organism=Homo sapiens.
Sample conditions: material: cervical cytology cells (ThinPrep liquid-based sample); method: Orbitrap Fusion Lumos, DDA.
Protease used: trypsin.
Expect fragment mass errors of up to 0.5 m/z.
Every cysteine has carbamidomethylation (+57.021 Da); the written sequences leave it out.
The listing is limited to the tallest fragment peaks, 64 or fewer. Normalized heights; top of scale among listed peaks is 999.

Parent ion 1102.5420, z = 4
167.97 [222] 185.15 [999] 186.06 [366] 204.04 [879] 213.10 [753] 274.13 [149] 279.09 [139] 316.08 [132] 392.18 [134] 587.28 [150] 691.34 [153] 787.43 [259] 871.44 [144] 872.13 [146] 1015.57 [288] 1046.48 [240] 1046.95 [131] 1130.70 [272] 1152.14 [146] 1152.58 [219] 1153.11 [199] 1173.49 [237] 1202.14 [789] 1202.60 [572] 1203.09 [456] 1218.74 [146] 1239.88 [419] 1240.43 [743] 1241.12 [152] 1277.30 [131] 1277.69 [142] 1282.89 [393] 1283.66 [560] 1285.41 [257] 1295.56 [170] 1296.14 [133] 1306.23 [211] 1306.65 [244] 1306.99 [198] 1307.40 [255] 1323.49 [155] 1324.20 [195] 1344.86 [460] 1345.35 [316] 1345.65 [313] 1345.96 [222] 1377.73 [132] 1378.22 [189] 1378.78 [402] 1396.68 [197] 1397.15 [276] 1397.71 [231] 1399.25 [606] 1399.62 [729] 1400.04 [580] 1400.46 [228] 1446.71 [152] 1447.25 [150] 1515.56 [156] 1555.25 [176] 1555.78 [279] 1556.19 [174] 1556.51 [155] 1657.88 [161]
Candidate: VLYDAELSQMQTHVSDTSVVLSM(+15.99)DNNRNLDLDSIIAEVR [0.98]
Elemental formula: C185H304N52O68S2
From protein: Keratin, type II cytoskeletal 4 (KRT4, P19013)
Protein positions: 274-312
Measured neutral mass: 4406.139 Da
Peak labels: 185.15 (a2), 213.10 (b2), 274.13 (y2), 587.28 (y5), 691.34 (b6), 787.43 (y7), 871.44 (y15++), 1015.57 (y9), 1130.70 (y10), 1152.58 (y20++), 1202.60 (b22++), 1239.88 (y33+++), 1282.89 (y34+++), 1295.56 (y23++), 1344.86 (y36+++), 1378.78 (b37+++), 1397.15 (y25++), 1399.25 (y37+++), 1446.71 (y26++)